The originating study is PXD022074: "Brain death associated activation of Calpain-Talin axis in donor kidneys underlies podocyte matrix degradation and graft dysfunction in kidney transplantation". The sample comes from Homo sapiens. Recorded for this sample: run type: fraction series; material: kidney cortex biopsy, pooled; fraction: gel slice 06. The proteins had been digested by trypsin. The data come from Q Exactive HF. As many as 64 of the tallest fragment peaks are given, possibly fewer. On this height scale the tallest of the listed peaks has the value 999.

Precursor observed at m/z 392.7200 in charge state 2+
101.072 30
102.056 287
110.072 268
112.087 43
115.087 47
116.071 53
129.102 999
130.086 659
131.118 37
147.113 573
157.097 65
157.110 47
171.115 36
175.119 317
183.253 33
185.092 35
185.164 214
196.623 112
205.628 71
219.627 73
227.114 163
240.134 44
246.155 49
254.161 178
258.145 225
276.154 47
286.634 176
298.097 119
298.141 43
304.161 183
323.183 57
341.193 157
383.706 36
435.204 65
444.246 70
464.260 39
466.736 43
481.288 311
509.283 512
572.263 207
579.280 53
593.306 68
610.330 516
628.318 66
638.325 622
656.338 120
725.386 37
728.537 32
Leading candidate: RPSPAEK
P(correct): 0.99
Elemental formula: C33H57N11O11; Calculated monoisotopic mass: 783.4239 Da; Precursor error: +2.0 ppm; Share of listed intensity explained: 66%; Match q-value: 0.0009; Source protein: Echinoderm microtubule-associated protein-like 4 (EML4, Q9HC35); Protein positions: 174-180; Organism: Homo sapiens; Measured neutral mass: 783.425 Da
Interpreted peaks: 102.056 = imm E, 112.087 = imm R-NH3, 129.102 = y1-H2O, 130.086 = y1-NH3, 147.113 = y1, 157.097 = PS-CO internal, 185.092 = PS internal, 219.627 = b4^2, 254.161 = b2, 258.145 = y2-H2O, 276.154 = y2, 298.141 = PAE internal, 323.183 = b3-H2O, 341.193 = b3, 444.246 = y4, 481.288 = a5, 509.283 = b5, 610.330 = a6, 638.325 = b6